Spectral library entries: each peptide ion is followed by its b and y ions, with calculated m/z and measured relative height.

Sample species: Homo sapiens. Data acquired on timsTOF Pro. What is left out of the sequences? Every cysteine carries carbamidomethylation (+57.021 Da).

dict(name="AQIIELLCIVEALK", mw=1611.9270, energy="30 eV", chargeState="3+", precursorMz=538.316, mass_to_charge=[313.19, 416.73, 460.28, 555.31, 559.34, 668.40, 672.43, 771.45, 832.46, 1187.67], height=[57, 77, 66, 28, 73, 100, 55, 45, 96, 67], ann=["b3", "y7^2", "y4", "b5", "y5", "b6", "y6", "y13^2", "y7", "y10"])

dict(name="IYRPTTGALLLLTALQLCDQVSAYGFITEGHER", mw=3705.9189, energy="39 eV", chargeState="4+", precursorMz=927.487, mass_to_charge=[498.24, 543.82, 600.36, 604.79, 656.90, 683.82, 707.43, 728.33, 742.95, 789.43, 841.42, 854.90, 860.46, 934.92, 973.55, 988.48, 991.46, 1045.51, 1055.49, 1086.63, 1112.03, 1147.55, 1198.07, 1199.71, 1208.57, 1254.61, 1279.61, 1311.16, 1312.80, 1366.64, 1593.77, 1597.97], height=[49, 64, 67, 62, 80, 56, 49, 29, 26, 44, 30, 43, 40, 100, 29, 26, 51, 34, 68, 22, 42, 51, 44, 20, 23, 54, 31, 76, 18, 13, 14, 22], ann=["y4", "b10^2", "b11^2", "y10^2", "b12^2", "y12^2", "b13^2", "y6", "b14^2", "b7", "y7", "y15^2", "b8", "y16^2", "b9", "y8", "y17^2", "y9", "y18^2", "b10", "y19^2", "y20^2", "y21^2", "b11", "y10", "y22^2", "y11", "y23^2", "b12", "y12", "y14", "b15"])

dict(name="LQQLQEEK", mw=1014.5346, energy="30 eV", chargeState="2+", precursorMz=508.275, mass_to_charge=[276.16, 405.20, 483.29, 533.26, 646.34, 774.40, 869.44, 902.46], height=[29, 42, 28, 14, 36, 100, 29, 22], ann=["y2", "y3", "b4", "y4", "y5", "y6", "b7", "y7"])

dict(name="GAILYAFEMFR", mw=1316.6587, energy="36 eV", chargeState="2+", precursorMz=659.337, mass_to_charge=[453.23, 582.27, 729.34, 800.38, 963.44, 1076.52], height=[63, 81, 43, 100, 50, 44], ann=["y3", "y4", "y5", "y6", "y7", "y8"])

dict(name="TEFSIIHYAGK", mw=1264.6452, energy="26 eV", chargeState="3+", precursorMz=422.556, mass_to_charge=[275.17, 401.23, 438.23, 560.28, 575.29, 578.28, 688.38, 801.46, 888.49], height=[13, 18, 45, 17, 100, 16, 22, 23, 17], ann=["y3", "y7^2", "y4", "b10^2", "y5", "b5", "y6", "y7", "y8"])

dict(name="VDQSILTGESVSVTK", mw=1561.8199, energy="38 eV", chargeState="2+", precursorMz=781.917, mass_to_charge=[215.10, 248.16, 343.16, 347.23, 430.19, 434.26, 543.28, 620.36, 656.36, 749.40, 757.41, 806.43, 907.47, 943.47, 1020.56, 1133.64, 1216.61, 1220.67, 1348.73], height=[29, 43, 32, 14, 19, 22, 46, 14, 30, 21, 22, 67, 100, 14, 70, 29, 20, 14, 23], ann=["b2", "y2", "b3", "y3", "b4", "y4", "b5", "y6", "b6", "y7", "b7", "y8", "y9", "b9", "y10", "y11", "b12", "y12", "y13"])

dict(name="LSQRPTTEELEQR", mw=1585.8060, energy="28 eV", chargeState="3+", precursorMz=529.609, mass_to_charge=[303.18, 392.72, 432.22, 485.28, 545.30, 582.34, 674.35, 683.38, 693.85, 737.37, 784.43, 803.39, 904.44, 913.47, 1042.52, 1102.54], height=[81, 100, 39, 33, 45, 20, 56, 28, 62, 83, 32, 26, 38, 17, 26, 22], ann=["y2", "b7^2", "y3", "b4", "y4", "b5", "y5", "b6", "y11^2", "y12^2", "b7", "y6", "y7", "b8", "b9", "y9"])

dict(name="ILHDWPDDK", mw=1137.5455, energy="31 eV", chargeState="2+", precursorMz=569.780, mass_to_charge=[262.14, 364.23, 474.22, 479.26, 660.30, 775.33, 877.42, 912.38, 992.45, 1025.47], height=[79, 79, 74, 57, 56, 39, 91, 100, 79, 83], ann=["y2", "b3", "y4", "b4", "y5", "y6", "b7", "y7", "b8", "y8"])

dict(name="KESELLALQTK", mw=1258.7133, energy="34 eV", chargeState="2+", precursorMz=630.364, mass_to_charge=[474.22, 489.30, 560.34, 587.30, 673.42, 700.39, 771.42, 884.51, 915.55, 1131.63], height=[86, 78, 100, 91, 58, 65, 66, 48, 63, 37], ann=["b4", "y4", "y5", "b5", "y6", "b6", "b7", "b8", "y8", "y10"])

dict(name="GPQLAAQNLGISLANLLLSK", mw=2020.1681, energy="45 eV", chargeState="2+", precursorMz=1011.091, mass_to_charge=[347.23, 396.22, 460.31, 467.26, 538.30, 573.40, 666.36, 687.44, 758.48, 780.40, 871.56, 893.48, 950.51, 958.59, 1063.59, 1128.70, 1241.78, 1263.71, 1355.83, 1554.92, 1561.87], height=[41, 12, 45, 56, 25, 68, 50, 46, 41, 100, 22, 26, 30, 34, 12, 49, 19, 43, 21, 27, 26], ann=["y3", "b4", "y4", "b5", "b6", "y5", "b7", "y6", "y7", "b8", "y8", "b9", "b10", "y9", "b11", "y11", "y12", "b13", "y13", "y15", "b16"])